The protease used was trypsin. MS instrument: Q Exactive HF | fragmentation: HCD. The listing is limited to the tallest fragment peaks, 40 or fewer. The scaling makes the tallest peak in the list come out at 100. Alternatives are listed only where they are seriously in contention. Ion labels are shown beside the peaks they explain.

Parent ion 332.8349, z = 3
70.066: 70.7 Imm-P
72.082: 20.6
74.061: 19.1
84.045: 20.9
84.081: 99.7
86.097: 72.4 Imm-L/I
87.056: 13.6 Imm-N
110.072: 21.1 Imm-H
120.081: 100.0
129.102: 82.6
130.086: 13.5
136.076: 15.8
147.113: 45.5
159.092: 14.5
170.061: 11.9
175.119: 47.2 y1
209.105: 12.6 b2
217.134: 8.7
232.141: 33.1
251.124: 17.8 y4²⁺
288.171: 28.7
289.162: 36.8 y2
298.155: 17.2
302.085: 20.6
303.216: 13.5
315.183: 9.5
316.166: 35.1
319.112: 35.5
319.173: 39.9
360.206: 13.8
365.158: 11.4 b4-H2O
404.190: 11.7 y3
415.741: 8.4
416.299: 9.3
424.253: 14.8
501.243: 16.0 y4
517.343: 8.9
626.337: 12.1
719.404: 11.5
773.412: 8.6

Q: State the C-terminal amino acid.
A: That is arginine (R).

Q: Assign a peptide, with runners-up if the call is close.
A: AHSSLPDNR
Estimated confidence: confident

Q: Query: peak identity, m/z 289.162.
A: mz=289.162; ion=y2; description=the last 2 residues (NR), charge 1+

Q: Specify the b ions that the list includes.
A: b2.